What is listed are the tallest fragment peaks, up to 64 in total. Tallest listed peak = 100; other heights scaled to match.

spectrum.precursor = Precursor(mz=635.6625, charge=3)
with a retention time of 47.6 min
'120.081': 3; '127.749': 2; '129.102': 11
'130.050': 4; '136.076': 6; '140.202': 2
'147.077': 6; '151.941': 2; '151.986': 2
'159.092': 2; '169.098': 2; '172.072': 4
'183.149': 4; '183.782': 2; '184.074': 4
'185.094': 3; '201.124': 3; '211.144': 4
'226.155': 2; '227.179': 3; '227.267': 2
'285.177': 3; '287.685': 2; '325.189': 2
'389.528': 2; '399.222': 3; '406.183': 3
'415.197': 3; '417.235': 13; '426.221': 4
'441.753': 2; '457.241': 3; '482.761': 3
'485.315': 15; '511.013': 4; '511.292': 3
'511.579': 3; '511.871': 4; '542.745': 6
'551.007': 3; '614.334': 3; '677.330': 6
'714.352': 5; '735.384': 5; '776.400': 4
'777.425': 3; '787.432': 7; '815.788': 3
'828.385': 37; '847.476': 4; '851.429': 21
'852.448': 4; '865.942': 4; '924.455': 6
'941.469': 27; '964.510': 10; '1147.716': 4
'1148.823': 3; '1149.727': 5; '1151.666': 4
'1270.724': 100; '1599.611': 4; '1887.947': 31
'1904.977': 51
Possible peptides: {"NGDKEIGNIISDAM[Oxidation]KKVG": "90%"}
Mods: oxidation on M14
Formula: C79H137N23O29S
Protein: 60 kDa heat shock protein, mitochondrial (HSPD1, P10809)
Position in protein: 177-194
Protein's organism: Homo sapiens
Observed mass: 1903.966 Da
Annotated peaks:
172.07  b2
325.19  y6²⁺
406.18  b8-NH3²⁺
415.20  b4
426.22  y8²⁺
482.76  y9²⁺
614.33  parent-CH4SO³⁺
787.43  y8-CH4SO
828.39  b8
851.43  y8
865.94  b16²⁺
941.47  b9
964.51  y9
1904.98  parent

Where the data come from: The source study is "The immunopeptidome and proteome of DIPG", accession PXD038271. Source species: Homo sapiens. Sample details: strain: SU-DIPG35; material: cultured cells; health: diffuse intrinsic pontine glioma; medium: tumor stem medium; extract: HLA-A2 peptide pull-down (BB7.2); method: Q Exactive Plus, nanoLC-MS/MS DDA. The samples were not digested with a protease.